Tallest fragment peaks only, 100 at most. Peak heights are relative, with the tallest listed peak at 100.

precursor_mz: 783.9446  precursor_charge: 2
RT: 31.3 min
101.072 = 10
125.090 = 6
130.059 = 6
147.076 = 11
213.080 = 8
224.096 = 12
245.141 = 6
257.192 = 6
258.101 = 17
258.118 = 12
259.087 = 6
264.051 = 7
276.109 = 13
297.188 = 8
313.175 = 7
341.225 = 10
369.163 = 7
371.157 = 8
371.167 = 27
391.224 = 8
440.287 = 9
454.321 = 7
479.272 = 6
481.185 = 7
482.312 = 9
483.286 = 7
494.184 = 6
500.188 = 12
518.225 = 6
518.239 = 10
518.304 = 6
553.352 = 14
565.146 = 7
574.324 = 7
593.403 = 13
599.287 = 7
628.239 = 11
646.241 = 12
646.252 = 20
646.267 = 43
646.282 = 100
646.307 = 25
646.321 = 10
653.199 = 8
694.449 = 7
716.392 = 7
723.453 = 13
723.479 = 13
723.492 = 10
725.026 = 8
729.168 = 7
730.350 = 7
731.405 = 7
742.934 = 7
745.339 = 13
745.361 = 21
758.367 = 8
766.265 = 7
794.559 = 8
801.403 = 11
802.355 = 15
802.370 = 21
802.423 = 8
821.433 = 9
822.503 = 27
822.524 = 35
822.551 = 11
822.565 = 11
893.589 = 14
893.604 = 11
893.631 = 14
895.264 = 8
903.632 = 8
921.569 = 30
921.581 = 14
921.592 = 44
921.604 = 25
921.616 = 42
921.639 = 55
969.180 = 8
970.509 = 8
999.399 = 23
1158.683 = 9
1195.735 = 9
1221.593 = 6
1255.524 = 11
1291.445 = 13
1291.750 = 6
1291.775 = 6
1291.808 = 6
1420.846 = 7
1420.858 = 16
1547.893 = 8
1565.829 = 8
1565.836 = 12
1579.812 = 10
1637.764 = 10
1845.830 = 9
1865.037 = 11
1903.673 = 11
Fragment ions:
y1: 147.076
y2: 276.109
y5: 518.225
y6: 646.282
y7: 745.339
b2: 257.192
b6: 694.449
b7: 822.524
b8: 921.592
b12: 1291.750
b13: 1420.846
y2-H2O: 258.101
y2-NH3: 259.087
a8: 893.604
int(QNGA): 371.167
imm. Q: 101.072
Matches:
1. KKPDPKKVQNGAEQ [0.98]
Elemental formula: C67H115N21O22
Error: +14.1 ppm
Intensity explained: 24%
Protein match: Serine/threonine-protein kinase 26 (STK26, Q9P289)
Position in protein: 331-344
Species: Homo sapiens
Neutral mass: 1565.875 Da
Order taken from the database: P3-K6, N10-A12

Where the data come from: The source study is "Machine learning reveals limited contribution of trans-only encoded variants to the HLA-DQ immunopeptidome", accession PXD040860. Source species: Homo sapiens. Sample details: run type: fraction series; strain: IHW09075; material: HLA-homozygous B lymphoblastoid cells; medium: RPMI with 15% fetal bovine serum and sodium pyruvate; extract: HLA-DQ-bound peptides (SPVL3 antibody affinity eluate); fraction: RP-HPLC fraction 20. Digestion: none; peptides measured without protease treatment. Data were collected on TripleTOF 5600.